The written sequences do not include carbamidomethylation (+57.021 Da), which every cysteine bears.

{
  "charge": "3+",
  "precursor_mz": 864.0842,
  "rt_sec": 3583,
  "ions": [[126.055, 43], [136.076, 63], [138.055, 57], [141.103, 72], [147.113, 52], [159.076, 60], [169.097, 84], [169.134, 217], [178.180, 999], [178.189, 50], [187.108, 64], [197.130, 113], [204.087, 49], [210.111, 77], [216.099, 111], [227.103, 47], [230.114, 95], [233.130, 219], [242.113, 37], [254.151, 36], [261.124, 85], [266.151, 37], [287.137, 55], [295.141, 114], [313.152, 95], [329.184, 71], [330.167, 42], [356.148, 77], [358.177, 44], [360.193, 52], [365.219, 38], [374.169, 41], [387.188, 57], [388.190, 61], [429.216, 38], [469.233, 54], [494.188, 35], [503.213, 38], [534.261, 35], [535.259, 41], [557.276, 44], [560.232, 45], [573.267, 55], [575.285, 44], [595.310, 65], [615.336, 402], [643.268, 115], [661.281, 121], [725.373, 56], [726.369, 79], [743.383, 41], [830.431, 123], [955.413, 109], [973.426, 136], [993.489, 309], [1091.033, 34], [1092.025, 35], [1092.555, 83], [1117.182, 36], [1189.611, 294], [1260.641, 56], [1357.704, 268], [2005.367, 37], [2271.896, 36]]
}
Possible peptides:
1. SAGASGETPSQPYPAPVYSQPEELK, probability 0.99
Formula: C114H172N28O41
Monoisotopic mass: 2589.2235 Da
Error: +2.8 ppm
Share of listed intensity explained: 65%
Backbone bonds with an ion: 15 of 24
Precursor neutral mass: 2589.231 Da
Order taken from the database: S1-A2, G6-E7, P9-Q11, P12-Y13, S19-Q20, P21-L24
Peak assignments: 136.076 Y immonium; 141.103 PA-CO internal; 147.113 y1; 159.076 b2; 169.097 PA internal; 169.134 PV-CO internal; 197.130 PV internal; 216.099 b3; 227.103 PE internal; 233.130 PY-CO internal; 261.124 PY internal; 266.151 PAP internal; 287.137 b4; 295.141 PSQ-H2O internal; 313.152 PSQ internal; 356.148 PEE internal; 358.177 PYP internal; 360.193 PVY internal; 365.219 PAPV internal; 374.169 b5; 429.216 PYPA internal; 469.233 PEEL internal; 560.232 b7; 573.267 PSQPY internal; 575.285 PVYSQ internal; 595.310 y10^2; 615.336 y5; 643.268 b8-H2O; 661.281 b8; 726.369 y6-NH3; 830.431 y7; 955.413 b11-H2O; 973.426 b11; 993.489 y8; 1092.555 y9; 1189.611 y10; 1260.641 y11; 1357.704 y12

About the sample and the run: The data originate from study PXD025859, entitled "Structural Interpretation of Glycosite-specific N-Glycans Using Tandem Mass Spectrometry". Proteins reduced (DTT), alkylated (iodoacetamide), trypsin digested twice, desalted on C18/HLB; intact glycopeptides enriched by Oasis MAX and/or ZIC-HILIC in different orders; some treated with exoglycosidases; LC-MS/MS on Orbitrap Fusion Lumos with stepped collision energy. The protease used was trypsin. The spectra come from Orbitrap Fusion Lumos, and fragmentation was by HCD.